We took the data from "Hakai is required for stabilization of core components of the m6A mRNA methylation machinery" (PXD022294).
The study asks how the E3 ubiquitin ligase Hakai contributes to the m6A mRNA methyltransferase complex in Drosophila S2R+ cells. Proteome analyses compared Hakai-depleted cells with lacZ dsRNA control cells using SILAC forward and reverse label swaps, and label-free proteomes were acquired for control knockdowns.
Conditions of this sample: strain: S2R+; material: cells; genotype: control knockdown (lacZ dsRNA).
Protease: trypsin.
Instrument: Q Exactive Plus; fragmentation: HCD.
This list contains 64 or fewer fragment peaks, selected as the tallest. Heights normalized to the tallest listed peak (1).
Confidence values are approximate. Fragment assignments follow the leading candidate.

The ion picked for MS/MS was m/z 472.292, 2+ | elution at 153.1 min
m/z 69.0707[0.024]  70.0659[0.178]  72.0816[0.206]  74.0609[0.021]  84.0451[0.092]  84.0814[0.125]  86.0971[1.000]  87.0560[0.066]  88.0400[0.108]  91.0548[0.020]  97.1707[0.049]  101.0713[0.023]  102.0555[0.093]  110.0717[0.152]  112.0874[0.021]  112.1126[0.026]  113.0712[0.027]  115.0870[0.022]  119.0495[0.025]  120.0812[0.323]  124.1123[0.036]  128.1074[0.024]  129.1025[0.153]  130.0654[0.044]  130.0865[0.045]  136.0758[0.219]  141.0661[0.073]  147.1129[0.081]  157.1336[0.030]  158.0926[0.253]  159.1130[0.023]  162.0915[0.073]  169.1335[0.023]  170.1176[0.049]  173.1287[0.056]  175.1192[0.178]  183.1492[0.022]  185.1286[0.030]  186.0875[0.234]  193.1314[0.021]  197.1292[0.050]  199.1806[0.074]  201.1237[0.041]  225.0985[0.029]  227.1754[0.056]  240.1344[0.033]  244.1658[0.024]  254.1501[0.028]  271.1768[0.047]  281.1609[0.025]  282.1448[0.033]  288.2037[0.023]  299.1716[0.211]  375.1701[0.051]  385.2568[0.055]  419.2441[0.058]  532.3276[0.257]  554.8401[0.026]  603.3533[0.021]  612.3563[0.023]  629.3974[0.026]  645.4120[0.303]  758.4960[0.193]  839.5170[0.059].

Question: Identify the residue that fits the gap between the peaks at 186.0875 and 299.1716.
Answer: Gap of 113.0841 observed, consistent with residue mass 113.0841 for leucine or isoleucine (L/I).

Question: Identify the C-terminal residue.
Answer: Arginine, i.e. R.

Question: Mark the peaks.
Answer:
  86.0971 immonium L/I
  87.0560 a1
  112.0874 immonium R-NH3
  157.1336 int AL-CO
  158.0926 a2
  175.1192 y1
  185.1286 int AL
  186.0875 b2
  199.1806 int LI-CO
  227.1754 int LI
  271.1768 a3
  281.1609 b3-H2O
  282.1448 b3-NH3
  299.1716 b3
  419.2441 y3
  532.3276 y4
  645.4120 y5
  758.4960 y6

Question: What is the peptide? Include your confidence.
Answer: NALIILMR
ID confidence: 0.95
Competing matches: none

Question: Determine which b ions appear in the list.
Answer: b2 and b3.

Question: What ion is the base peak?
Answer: Ion immonium L/I is the peak at m/z 86.0971: the immonium ion of leucine or isoleucine.

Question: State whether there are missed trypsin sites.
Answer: None present.